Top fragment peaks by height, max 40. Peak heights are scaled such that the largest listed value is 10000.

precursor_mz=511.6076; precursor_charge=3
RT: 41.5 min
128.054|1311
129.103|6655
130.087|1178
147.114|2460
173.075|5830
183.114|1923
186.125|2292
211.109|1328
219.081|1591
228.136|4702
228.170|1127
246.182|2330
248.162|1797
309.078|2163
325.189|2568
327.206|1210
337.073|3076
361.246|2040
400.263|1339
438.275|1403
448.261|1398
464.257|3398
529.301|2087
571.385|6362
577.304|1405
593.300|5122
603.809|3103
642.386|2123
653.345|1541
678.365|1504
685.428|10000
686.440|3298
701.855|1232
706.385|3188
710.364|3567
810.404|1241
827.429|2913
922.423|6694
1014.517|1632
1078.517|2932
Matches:
1. INVKNEELEAM[+15.9949]VK - firm, 99%
Modifications: oxidation on M11 | Chemical formula: C65H113N17O23S | Calculated monoisotopic mass: 1531.7916 Da | Error: +6.1 ppm | Share of listed intensity explained: 51% | Bonds covered: 9 of 12 | Taxon: Homo sapiens | Measured neutral mass: 1531.801 Da | Stretches of unproven order: N5-E7, A10-M11
Fragment annotation: 129.103 y1-H2O, 130.087 y1-NH3, 147.114 y1, 211.109 b2-NH3, 228.136 b2, 228.170 y2-H2O, 246.182 y2, 327.206 b3, 438.275 b4-NH3, 464.257 y4, 529.301 y5-CH4SO, 593.300 y5, 603.809 y10²⁺, 642.386 y6-CH4SO, 653.345 y11²⁺, 678.365 y12-CH4SO²⁺, 701.855 y12-NH3²⁺, 706.385 y6, 710.364 y12²⁺, 810.404 b7-NH3, 827.429 b7, 1014.517 y9-CH4SO, 1078.517 y9

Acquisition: In terms of species, the sample is from Homo sapiens. Digested with trypsin. Fragmentation by HCD.